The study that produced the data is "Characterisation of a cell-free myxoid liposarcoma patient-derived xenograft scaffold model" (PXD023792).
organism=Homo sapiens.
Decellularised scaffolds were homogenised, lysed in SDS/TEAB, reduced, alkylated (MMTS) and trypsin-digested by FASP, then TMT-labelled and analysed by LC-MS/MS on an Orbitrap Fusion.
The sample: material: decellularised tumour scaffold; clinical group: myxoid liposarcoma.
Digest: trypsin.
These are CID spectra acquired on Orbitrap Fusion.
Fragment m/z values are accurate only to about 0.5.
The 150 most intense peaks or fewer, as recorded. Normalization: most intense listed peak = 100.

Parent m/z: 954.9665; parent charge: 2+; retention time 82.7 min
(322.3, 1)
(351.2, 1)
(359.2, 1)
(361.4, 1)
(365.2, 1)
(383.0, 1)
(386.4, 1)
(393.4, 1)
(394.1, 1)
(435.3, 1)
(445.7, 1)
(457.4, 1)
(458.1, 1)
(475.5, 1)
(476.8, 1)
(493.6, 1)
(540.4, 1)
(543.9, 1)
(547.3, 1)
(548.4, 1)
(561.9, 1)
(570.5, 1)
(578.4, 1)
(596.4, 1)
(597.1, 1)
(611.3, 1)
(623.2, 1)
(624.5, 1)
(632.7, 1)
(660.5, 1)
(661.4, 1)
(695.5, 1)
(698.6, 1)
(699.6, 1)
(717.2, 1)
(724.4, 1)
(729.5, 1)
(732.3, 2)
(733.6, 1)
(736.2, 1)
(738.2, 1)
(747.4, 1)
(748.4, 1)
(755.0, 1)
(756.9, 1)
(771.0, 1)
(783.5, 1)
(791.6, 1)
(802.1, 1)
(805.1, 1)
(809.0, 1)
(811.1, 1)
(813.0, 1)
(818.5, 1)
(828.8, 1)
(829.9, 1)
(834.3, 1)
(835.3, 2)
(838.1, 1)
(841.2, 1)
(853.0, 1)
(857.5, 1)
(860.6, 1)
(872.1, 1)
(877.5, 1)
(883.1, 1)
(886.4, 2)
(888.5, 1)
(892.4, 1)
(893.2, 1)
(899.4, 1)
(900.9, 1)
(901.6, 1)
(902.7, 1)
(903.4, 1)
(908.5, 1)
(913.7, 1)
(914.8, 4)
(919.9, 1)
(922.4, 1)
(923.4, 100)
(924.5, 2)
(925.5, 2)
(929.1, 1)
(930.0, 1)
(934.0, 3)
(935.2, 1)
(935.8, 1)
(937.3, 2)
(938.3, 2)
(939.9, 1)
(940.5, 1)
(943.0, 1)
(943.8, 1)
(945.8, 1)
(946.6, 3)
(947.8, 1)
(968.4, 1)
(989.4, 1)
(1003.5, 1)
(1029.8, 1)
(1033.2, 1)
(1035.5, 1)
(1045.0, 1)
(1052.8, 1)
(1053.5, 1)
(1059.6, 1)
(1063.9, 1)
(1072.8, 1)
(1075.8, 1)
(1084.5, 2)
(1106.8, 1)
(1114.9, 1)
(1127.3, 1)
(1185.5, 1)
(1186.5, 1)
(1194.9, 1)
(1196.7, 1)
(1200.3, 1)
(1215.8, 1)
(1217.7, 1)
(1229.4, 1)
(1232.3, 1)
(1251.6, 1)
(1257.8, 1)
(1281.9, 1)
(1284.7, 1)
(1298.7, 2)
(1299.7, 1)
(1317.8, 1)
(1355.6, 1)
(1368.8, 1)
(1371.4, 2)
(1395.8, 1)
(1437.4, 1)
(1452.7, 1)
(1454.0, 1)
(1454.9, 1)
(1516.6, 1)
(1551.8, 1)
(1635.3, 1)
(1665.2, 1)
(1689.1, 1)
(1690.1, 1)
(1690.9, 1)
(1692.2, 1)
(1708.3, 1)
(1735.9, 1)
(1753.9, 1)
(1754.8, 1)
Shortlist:
- [TMT6plex]-YM[Oxidation]ALSLQSFC[Methylthio]PTTR [60%]
Precursor neutral mass: 1907.918 Da
Fragment assignments: 1298.7: y11, 1299.7: y11 13C